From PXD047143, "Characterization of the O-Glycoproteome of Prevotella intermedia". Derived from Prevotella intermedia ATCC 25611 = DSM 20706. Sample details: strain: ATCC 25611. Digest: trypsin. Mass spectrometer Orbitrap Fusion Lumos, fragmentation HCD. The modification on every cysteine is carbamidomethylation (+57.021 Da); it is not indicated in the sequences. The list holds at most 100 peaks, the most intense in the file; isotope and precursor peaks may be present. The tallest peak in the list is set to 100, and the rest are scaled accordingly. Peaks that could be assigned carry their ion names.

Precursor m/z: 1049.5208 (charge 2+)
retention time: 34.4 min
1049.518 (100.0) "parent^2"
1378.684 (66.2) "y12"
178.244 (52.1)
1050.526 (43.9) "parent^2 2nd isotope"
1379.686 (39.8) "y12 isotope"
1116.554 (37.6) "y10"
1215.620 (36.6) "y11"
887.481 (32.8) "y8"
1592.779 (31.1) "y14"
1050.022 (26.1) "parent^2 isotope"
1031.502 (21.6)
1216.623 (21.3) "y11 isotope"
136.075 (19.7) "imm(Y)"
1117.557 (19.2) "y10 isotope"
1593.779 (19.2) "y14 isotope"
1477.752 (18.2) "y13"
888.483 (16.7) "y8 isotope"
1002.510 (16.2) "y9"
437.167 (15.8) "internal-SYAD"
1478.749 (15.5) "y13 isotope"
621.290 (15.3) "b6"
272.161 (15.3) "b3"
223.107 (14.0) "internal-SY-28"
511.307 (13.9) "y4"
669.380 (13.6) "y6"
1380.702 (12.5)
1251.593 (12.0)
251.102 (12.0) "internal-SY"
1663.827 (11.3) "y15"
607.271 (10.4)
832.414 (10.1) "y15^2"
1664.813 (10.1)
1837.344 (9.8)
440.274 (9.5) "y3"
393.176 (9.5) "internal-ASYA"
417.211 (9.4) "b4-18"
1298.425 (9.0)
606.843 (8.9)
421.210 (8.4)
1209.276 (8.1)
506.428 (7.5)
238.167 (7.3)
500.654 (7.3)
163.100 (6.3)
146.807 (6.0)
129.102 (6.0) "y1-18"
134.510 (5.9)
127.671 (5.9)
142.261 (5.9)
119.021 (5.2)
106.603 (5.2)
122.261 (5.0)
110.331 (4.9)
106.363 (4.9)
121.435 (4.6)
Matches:
  LASYADVYVNDAFGTAHRK (high)
PTMs: none
Elemental formula: C94H140N26O29
Monoisotopic mass: 2097.0280 Da
Matched intensity: 75%
Precursor neutral mass: 2097.027 Da
Residues the ladder does not order: L1-S3, A12-F13, G14-T15, H17-K19